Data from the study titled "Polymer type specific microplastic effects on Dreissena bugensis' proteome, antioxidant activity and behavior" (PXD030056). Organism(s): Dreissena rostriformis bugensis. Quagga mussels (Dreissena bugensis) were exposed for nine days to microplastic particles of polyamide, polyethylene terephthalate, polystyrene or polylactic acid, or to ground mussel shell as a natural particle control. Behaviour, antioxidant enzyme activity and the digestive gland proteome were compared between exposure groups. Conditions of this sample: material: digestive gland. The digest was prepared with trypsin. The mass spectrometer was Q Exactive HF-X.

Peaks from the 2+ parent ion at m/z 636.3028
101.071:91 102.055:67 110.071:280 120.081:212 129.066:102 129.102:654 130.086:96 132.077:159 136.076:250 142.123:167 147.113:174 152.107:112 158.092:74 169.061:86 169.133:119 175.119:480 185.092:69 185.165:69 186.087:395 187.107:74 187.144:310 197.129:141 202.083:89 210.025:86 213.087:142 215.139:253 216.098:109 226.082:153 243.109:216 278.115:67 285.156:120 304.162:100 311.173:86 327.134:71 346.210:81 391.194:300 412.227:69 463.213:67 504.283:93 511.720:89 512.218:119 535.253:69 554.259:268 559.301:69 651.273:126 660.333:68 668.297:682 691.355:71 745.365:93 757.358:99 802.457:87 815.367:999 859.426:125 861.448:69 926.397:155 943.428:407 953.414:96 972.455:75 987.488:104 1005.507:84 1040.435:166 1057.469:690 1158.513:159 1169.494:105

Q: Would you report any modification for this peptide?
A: No modification to report.

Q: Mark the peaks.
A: 175.119 [y1] | 304.162 [y2] | 391.194 [y3] | 554.259 [y4] | 668.297 [y5] | 815.367 [y6] | 943.428 [y7] | 1057.469 [y8] | 1158.513 [y9] | 215.139 [b2] | 158.092 [y1-NH3] | 651.273 [y5-NH3] | 926.397 [y7-NH3] | 463.213 [y7-H2O++] | 1040.435 [y8-NH3] | 197.129 [b2-H2O] | 311.173 [b3-H2O] | 187.144 [a2] | 216.098 [internal-TN] | 243.109 [internal-NQ] | 278.115 [internal-NY] | 101.071 [Imm-Q] | 102.055 [Imm-E] | 120.081 [Imm-F] | 136.076 [Imm-Y]

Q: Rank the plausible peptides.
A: LTNQFNYSER (0.99)